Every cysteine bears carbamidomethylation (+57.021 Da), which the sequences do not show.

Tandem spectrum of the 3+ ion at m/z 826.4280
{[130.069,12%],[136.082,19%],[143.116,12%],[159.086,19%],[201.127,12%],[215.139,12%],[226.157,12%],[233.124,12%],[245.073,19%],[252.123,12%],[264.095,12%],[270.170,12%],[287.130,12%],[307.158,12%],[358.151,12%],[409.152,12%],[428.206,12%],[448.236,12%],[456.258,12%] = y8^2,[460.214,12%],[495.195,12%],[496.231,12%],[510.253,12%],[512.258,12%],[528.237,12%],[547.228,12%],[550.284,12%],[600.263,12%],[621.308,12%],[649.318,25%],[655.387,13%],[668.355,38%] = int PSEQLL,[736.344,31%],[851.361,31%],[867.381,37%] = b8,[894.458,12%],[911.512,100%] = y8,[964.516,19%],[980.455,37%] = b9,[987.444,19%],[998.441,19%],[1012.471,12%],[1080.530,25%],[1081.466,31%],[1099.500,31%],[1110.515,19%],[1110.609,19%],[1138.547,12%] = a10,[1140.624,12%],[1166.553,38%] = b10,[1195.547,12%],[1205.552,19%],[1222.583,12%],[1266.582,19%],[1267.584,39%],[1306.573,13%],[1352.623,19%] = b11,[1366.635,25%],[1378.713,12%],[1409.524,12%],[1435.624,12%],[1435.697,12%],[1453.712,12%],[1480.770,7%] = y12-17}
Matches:
  LVEEHGSDIWWTLPSEQLLPK 90%
Modified residues: none
Precursor mass error: -0.7 ppm
Intensity explained: 25%
Backbone bonds with an ion: 5 of 20
Precursor neutral mass: 2476.262 Da
Stretches of unproven order: L1-D8, T12-L13, P14-K21

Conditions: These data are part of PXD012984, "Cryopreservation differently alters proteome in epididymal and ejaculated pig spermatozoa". The sample was obtained from Sus scrofa domesticus. Experimental condition: material: spermatozoa. Proteins were cut into peptides with trypsin. The spectra were recorded on TripleTOF 5600.